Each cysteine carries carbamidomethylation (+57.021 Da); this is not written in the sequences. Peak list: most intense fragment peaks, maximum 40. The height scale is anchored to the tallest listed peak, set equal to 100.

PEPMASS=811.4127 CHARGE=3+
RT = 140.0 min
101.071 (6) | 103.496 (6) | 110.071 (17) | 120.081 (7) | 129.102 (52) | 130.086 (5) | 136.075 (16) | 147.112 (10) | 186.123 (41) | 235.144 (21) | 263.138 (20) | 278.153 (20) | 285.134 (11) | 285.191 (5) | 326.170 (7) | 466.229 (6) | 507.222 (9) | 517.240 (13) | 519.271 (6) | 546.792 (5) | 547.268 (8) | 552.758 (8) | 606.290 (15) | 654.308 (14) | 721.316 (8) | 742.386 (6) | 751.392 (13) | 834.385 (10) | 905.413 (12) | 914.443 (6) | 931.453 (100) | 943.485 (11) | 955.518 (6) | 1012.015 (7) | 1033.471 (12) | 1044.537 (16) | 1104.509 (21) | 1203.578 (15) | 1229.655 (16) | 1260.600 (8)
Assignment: VYFHTDAAQAVGKIPLDVNDMK
Confidence in the match: near certain, 99%
Could also be: nothing close
Mods: none
Formula: C109H170N28O33S
Theoretical neutral mass: 2431.2206 Da
Bonds covered: 15 of 21
Protein: Cysteine desulfurase (NFS1, Q9Y697)
Residues the ladder does not order: V1-Y2, T5-A8, P15-L16, N19-D20
Ions assigned:
m/z 101.071: immonium Q
m/z 110.071: immonium H
m/z 120.081: immonium F
m/z 129.102: y1-H2O
m/z 130.086: y1-NH3
m/z 136.075: immonium Y
m/z 147.112: y1
m/z 186.123: internal-GK
m/z 235.144: a2
m/z 263.138: b2
m/z 278.153: y2
m/z 285.134: internal-FH
m/z 285.191: internal-VGK
m/z 326.170: internal-PLD
m/z 466.229: y8++
m/z 507.222: y4
m/z 517.240: b9++
m/z 519.271: a4
m/z 547.268: b4
m/z 552.758: b10++
m/z 606.290: y5
m/z 654.308: internal-PLDVND
m/z 721.316: y6
m/z 742.386: b14-H2O++
m/z 751.392: b14++
m/z 905.413: b8
m/z 931.453: y8
m/z 943.485: y18++
m/z 1012.015: y19++
m/z 1033.471: b9
m/z 1044.537: y9
m/z 1104.509: b10
m/z 1203.578: b11
m/z 1229.655: y11
m/z 1260.600: b12

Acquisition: Organism of origin: Homo sapiens. Digest: trypsin. Acquired with HCD fragmentation.